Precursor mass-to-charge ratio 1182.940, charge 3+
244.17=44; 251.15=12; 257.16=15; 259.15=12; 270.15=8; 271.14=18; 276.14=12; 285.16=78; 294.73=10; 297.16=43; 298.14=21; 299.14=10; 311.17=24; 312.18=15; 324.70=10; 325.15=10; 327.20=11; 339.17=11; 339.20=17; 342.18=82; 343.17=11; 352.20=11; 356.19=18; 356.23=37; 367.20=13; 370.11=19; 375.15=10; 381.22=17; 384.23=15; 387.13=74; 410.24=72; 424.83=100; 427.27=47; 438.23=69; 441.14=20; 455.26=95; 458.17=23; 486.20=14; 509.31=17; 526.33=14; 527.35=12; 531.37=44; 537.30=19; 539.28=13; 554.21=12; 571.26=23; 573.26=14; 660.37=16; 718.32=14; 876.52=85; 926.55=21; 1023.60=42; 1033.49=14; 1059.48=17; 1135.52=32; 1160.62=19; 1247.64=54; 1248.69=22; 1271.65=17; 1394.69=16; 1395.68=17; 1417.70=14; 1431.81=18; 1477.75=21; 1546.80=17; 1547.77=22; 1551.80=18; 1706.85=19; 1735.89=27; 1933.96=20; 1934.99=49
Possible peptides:
1) AVGNIVTGTDEQTQVVLNC(+57.02)DALSHFPALLTHPK as its M+1 isotope, probability 70%
2) AVGNIVTGTDEQTQVVLN(+0.98)C(+57.02)DALSHFPALLTHPK, probability 15%
3) another sequence or form, probability 15%
Protein's organism: Homo sapiens; Measured neutral mass: 3545.798 Da (M+1 peak)
Peak identities, taking the likeliest candidate: 244.17: y2 +PK, 381.22: y3 +H, 876.52: y8, 1023.60: y9 +F, 1431.81: y13, 1706.85: y15 +C(+57.02)D, 1417.70: y25++, 342.18: b4, 455.26: b5 +I, 325.15: b4-NH3, 438.23: b5-NH3, 537.30: b6-NH3, 427.27: a5, 271.14: VGN internal, 285.16: GNI internal, 327.20: NIV internal, 352.20: LTH internal, 375.15: TGTD internal, 384.23: VGNI internal

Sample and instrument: Organism: Homo sapiens. Primary stromal cell lysates mixed with a heavy SILAC spike-in standard, digested, fractionated into about 6 fractions and analysed by LC-MS/MS on a Q Exactive Orbitrap. Experimental condition: material: eutopic endometrial stromal cells; clinical group: control (no endometriosis); method: SILAC spike-in standard, Q Exactive LC-MS/MS. Protein cleavage by trypsin. Fragmented by HCD.